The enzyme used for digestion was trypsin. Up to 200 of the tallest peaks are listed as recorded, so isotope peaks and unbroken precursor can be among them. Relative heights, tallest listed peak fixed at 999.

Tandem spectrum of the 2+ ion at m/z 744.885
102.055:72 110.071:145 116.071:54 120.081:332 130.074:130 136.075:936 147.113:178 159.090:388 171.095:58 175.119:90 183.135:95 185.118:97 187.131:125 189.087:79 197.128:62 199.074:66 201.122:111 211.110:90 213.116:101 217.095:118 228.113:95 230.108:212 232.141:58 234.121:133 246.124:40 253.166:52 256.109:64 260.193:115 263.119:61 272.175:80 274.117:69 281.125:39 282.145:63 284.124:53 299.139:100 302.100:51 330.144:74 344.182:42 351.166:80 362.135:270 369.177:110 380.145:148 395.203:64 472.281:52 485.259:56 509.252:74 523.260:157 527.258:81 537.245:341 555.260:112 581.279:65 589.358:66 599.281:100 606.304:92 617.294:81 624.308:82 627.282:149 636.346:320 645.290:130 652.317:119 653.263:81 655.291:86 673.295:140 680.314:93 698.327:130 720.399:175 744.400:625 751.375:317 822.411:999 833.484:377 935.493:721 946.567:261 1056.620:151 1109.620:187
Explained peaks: 147.113 y1, 260.193 y2, 589.358 y5, 720.399 y6, 833.484 y7, 946.567 y8, 1109.620 y9, 380.145 b3, 199.074 b2-H2O, 362.135 b3-H2O, 751.375 b6-H2O, 189.087 a2, 102.055 immonium E, 136.075 immonium Y
Proposed peptide: DTYYILMESLIK [almost certain, 99%]
Elemental formula: C69H109N13O21S